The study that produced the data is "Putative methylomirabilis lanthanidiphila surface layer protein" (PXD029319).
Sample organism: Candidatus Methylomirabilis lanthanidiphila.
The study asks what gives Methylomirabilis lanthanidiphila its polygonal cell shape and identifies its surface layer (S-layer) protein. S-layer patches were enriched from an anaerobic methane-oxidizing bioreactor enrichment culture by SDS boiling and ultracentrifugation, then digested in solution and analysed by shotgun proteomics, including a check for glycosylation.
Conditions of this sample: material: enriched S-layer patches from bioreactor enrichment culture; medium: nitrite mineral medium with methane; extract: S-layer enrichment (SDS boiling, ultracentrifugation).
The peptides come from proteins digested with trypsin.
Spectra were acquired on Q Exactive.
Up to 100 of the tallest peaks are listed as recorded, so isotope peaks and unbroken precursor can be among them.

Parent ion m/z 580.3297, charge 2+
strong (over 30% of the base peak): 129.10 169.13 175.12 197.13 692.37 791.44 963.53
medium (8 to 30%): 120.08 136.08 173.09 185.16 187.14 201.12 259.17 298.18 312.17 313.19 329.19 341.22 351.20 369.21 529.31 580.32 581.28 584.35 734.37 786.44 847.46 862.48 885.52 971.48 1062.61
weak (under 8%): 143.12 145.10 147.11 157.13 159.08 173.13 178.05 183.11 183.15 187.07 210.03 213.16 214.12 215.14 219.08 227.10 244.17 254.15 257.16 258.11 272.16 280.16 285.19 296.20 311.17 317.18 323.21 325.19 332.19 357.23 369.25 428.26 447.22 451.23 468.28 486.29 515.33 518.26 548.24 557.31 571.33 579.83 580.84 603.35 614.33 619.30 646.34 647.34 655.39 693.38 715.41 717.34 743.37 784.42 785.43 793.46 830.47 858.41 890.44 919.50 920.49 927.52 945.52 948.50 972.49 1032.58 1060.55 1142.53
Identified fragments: y1 175.12, y3 329.19, y4 428.26, y5 529.31, y6 692.37, y7 791.44, y8 862.48, y9 963.53, b2 197.13, b3 298.18, b4 369.21, b5 468.28, y3-NH3 312.17, y9-H2O 945.52, b3-H2O 280.16, b4-H2O 351.20, a2 169.13, a4 341.22, internal TA-CO 145.10, internal TA 173.09, internal VT-CO 173.13, internal VT-H2O 183.11, internal VT 201.12, internal VPG 254.15, immonium Y 136.08, y6 isotope 693.38
Interpretation: PVTAVYTVPGR (0.99)
Explained intensity: 57% | Protein: Methane monooxygenase (MELA_02441, A0A564ZMG2) | Position in protein: 285-295 | Species: Candidatus Methylomirabilis | Residues whose order the peaks leave open: P1-V2, P9-G10